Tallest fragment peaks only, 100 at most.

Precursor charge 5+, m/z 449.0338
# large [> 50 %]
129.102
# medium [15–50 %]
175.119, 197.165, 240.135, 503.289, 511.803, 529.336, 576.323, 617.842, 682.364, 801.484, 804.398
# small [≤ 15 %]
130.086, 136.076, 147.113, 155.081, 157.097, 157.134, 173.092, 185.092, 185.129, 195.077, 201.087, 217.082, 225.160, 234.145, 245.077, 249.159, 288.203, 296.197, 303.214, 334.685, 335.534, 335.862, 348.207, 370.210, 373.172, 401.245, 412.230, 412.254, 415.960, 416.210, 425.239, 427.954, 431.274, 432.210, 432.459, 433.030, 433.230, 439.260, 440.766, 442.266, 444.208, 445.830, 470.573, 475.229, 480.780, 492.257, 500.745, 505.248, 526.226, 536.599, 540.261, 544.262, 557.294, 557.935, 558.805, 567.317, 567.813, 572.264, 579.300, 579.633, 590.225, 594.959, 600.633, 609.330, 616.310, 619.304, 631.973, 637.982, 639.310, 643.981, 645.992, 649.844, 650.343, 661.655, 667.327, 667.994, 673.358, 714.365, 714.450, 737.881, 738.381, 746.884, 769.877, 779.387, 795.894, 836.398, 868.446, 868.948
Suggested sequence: KLAEKDEEM(ox)EQAKRNHLR - firm, 99%
Modifications: oxidation on M9
Chemical formula: C92H157N31O32S
Theoretical neutral mass: 2240.1332 Da
Precursor mass error: -0.2 ppm
Bond coverage: 11 of 17
From protein: Myosin-7 (MYH7, P12883)
Position in protein: 1575-1592
Taxon: Homo sapiens
Precursor neutral mass: 2240.133 Da
Order not fixed by the main ion series: K1-L2, A3-E4, D6-E7, Q11-A12, R14-H16
Fragment assignments:
175.119,y1
225.160,b2-NH3
288.203,y2
296.197,b3-NH3
334.685,b6-NH3++
348.207,y5++
373.172,internal EKD
412.254,y6++
425.239,b4-NH3
439.260,y7-NH3++
442.266,b4
444.208,internal AEKD
503.289,y8-NH3++
511.803,y8++
557.935,y13+++
567.317,y9-H2O++
567.813,y9-NH3++
576.323,y9++
600.633,y14+++
617.842,y10-CH4SO++
649.844,y10++
650.343,y10++ 13C
667.327,y16+++
682.364,y11-CH4SO++
714.365,y11++
769.877,y12-H2O++
804.398,y13-CH4SO++
836.398,y13++

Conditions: The sample was obtained from Homo sapiens. Recorded for this sample: clinical group: histologically normal; time: fetal; material: heart; extract: basic reversed-phase peptide fractionation; method: basic reversed-phase fractionation, LTQ Orbitrap Elite; fraction: 04. The proteins had been digested by trypsin. Precursor fragmentation: HCD.